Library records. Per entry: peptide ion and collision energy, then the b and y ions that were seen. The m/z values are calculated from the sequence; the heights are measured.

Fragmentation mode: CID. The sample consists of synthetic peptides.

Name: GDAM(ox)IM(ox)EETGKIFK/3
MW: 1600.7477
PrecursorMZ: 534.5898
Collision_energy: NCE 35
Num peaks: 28
173.0557 5 b2
204.1363 1 y3^2+
244.0928 5 b3
268.1837 1 y4^2+
294.1812 1 y2
296.6945 2 y5^2+
347.2183 7 y6^2+
391.1282 6 b4
407.2653 3 y3
411.7396 4 y7^2+
476.2609 10 y8^2+
504.2122 8 b5
549.7786 67 y9^2+
592.3817 3 y5
606.3207 72 y10^2+
651.2477 3 b6
679.8384 59 y11^2+
693.4294 5 y6
715.3569 100 y12^2+
728.3284 5 b13^2+
780.2903 2 b7
822.4720 1 y7
909.3328 1 b8
951.5146 1 y8
1067.4020 1 b10
1098.5499 1 y9
1195.4969 1 b11
1211.6340 1 y10

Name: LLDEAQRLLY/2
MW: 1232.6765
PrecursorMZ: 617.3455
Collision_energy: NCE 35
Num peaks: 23
182.0812 3 y1
227.1754 5 b2
295.1652 11 y2
342.2024 4 b3
382.2267 1 y6^2+
408.2493 2 y3
413.7245 6 b7^2+
470.2665 61 b8^2+
471.2449 2 b4
504.2614 5 y8^2+
526.8086 100 b9^2+
542.2820 3 b5
560.8035 1 y9^2+
564.3504 7 y4
670.3406 3 b6
692.4090 6 y5
763.4461 5 y6
826.4418 12 b7
892.4887 3 y7
939.5258 46 b8
1007.5156 12 y8
1052.6099 21 b9
1120.5997 1 y9

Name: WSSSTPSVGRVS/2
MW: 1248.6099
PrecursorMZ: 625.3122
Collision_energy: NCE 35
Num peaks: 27
205.1183 1 y2
274.1186 6 b2
351.2007 2 y7^2+
361.1506 3 b3
361.2194 3 y3
401.7245 1 y8^2+
418.2408 21 y4
445.2405 1 y9^2+
448.1827 2 b4
488.7565 1 y10^2+
517.3093 4 y5
523.2567 3 b10^2+
532.2725 7 y11^2+
549.2303 11 b5
572.7909 17 b11^2+
604.3413 3 y6
646.2831 1 b6
701.3940 100 y7
733.3151 1 b7
802.4418 10 y8
832.3835 3 b8
889.4050 10 b9
889.4738 10 y9
976.5058 27 y10
1045.5061 2 b10
1063.5378 4 y11
1144.5746 1 b11

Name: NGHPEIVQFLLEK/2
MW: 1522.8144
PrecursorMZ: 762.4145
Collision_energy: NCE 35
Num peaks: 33
276.1554 1 y2
309.1306 15 b3
324.6586 1 b6^2+
374.1928 1 b7^2+
389.2289 3 y6^2+
389.2395 3 y3
406.1833 1 b4
438.2221 1 b8^2+
502.3235 2 y4
511.7563 2 b9^2+
535.2260 1 b5
559.8264 1 y9^2+
568.2984 2 b10^2+
608.3528 9 y10^2+
624.8404 1 b11^2+
648.3100 3 b6
649.3920 3 y5
676.8823 46 y11^2+
689.3617 1 b12^2+
705.3930 4 y12^2+
747.3784 2 b7
777.4505 3 y6
875.4370 3 b8
876.5189 7 y7
989.6030 5 y8
1022.5054 5 b9
1118.6456 7 y9
1135.5895 6 b10
1215.6984 100 y10
1248.6736 5 b11
1352.7573 1 y11
1377.7162 4 b12
1409.7787 1 y12

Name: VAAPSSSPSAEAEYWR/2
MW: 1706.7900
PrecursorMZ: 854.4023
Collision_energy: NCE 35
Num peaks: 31
242.1499 1 b3
339.2027 1 b4
361.1983 1 y2
426.2347 1 b5
506.2302 1 y8^2+
513.2667 1 b6
524.2616 3 y3
554.7565 1 y9^2+
598.2725 1 y10^2+
600.2988 4 b7
641.7886 1 y11^2+
653.3042 1 y4
685.3046 1 y12^2+
697.3515 1 b8
724.3413 6 y5
733.8309 100 y13^2+
769.3495 35 y14^2+
784.3835 1 b9
924.4210 2 y7
984.4633 2 b11
1011.4531 1 y8
1055.5004 1 b12
1108.5059 30 y9
1184.5430 2 b13
1195.5378 6 y10
1282.5698 3 y11
1347.6063 1 b14
1369.6019 2 y12
1466.6547 3 y13
1533.6857 2 b15
1537.6918 1 y14

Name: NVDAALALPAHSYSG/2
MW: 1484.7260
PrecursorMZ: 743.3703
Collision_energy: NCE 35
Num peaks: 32
214.1186 1 b2
326.1347 1 y3
329.1456 2 b3
400.1827 2 b4
413.1667 1 y4
416.2034 1 y8^2+
471.2198 10 b5
508.2640 1 y10^2+
537.2905 3 b11^2+
550.2256 3 y5
579.3011 1 y12^2+
580.8066 1 b12^2+
584.3038 14 b6
621.2627 2 y6
655.3409 27 b7
662.3383 17 b13^2+
686.3488 5 y14^2+
705.8542 13 b14^2+
718.3155 100 y7
768.4250 67 b8
831.3995 46 y8
865.4778 1 b9
902.4366 31 y9
936.5149 1 b10
1015.5208 14 y10
1073.5739 2 b11
1086.5579 6 y11
1157.5950 2 y12
1160.6058 2 b12
1272.6219 6 y13
1323.6692 9 b13
1371.6903 1 y14

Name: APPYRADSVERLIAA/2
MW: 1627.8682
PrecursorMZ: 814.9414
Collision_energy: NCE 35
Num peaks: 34
266.1499 1 b3
274.1761 1 y3
386.1928 1 b7^2+
386.2398 1 y7^2+
387.2602 1 y4
429.2133 2 b4
429.7558 1 y8^2+
479.2431 1 b9^2+
487.2693 1 y9^2+
543.3613 25 y5
585.3143 13 b5
600.8384 6 y11^2+
621.8149 24 b11^2+
656.3515 10 b6
672.4039 8 y6
678.3569 12 b12^2+
682.3701 11 y12^2+
730.8964 16 y13^2+
734.8990 26 b13^2+
770.4175 64 b14^2+
771.3784 100 b7
771.4723 100 y7
779.4229 67 y14^2+
858.4105 90 b8
858.5043 90 y8
957.4789 7 b9
973.5313 6 y9
1044.5684 15 y10
1086.5215 18 b10
1200.6696 2 y11
1242.6226 1 b11
1363.7328 2 y12
1460.7856 2 y13
1468.7906 1 b13

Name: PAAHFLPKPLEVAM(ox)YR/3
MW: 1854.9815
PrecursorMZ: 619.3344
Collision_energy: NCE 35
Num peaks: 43
175.1190 1 y1
240.1343 5 b3
243.1125 1 y3^2+
319.1765 2 b6^2+
328.1653 2 y5^2+
338.1823 5 y2
377.1932 16 b4
431.7503 10 b8^2+
449.2286 1 y7^2+
480.2767 18 b9^2+
485.2177 7 y3
497.7549 100 y8^2+
524.2616 34 b5
536.8187 20 b10^2+
556.2548 36 y4
561.8024 10 y9^2+
601.3400 29 b11^2+
610.3288 27 y10^2+
637.3456 91 b6
650.8743 18 b12^2+
655.3232 35 y5
666.8708 34 y11^2+
686.3928 7 b13^2+
734.3984 7 b7
740.4050 84 y12^2+
759.9105 5 b14^2+
784.3658 51 y6
808.9345 40 y13^2+
841.4421 2 b15^2+
844.4531 37 y14^2+
862.4934 34 b8
879.9716 16 y15^2+
897.4499 15 y7
959.5461 4 b9
994.5026 47 y8
1072.6302 1 b10
1122.5975 1 y9
1201.6729 1 b11
1219.6504 5 y10
1300.7412 1 b12
1332.7344 1 y11
1371.7783 1 b13
1479.8029 1 y12